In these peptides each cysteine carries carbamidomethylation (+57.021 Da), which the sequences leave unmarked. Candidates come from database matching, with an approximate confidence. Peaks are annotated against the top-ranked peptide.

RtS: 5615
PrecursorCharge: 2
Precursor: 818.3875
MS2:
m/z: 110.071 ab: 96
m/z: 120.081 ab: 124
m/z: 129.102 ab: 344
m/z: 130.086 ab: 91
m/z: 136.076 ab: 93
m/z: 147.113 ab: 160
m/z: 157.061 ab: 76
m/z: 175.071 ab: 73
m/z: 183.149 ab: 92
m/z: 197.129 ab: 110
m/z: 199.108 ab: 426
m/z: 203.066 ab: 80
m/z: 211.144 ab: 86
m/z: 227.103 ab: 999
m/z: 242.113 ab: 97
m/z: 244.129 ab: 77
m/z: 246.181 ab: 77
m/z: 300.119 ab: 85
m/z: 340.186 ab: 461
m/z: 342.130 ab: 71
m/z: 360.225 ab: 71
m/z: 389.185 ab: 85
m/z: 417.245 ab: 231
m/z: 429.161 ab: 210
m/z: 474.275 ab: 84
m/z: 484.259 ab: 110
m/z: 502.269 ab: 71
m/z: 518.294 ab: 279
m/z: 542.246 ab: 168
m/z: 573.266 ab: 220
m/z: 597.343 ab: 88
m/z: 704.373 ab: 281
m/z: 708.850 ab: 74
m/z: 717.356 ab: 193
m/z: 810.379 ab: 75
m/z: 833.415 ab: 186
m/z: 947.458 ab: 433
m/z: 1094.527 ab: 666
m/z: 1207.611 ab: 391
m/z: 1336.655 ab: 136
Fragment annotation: 147.11 = y1, 246.18 = y2, 360.23 = y3, 417.25 = y4, 518.29 = y5, 704.37 = y6, 833.42 = y7, 947.46 = y8, 1094.53 = y9, 1207.61 = y10, 1336.66 = y11, 717.36 = y12++, 203.07 = b2, 300.12 = b3, 429.16 = b4, 542.25 = b5, 129.10 = y1-H2O, 130.09 = y1-NH3, 708.85 = y12-NH3++, 175.07 = a2, 199.11 = int(PE-CO), 227.10 = int(PE), 340.19 = int(PEL), 342.13 = int(DPE), 120.08 = imm(F)
First choice: SDPELFNEWTGNVK, 99%
Formula: C73H106N18O25
Monoisotopic mass: 1634.7577 Da
Precursor error: +1.7 ppm
Backbone bonds with an ion: 12 of 13
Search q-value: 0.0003
Source protein: Aspartate aminotransferase, cytoplasmic (GOT1, P33097)
Measured neutral mass: 1634.760 Da
Order not fixed by the main ion series: S1-D2

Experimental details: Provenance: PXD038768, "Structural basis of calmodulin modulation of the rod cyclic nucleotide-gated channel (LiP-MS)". The sample is from Bos taurus. Sample details: material: rod outer segment membranes. Protease: trypsin. Which instrument and fragmentation? Orbitrap Exploris 480 and HCD.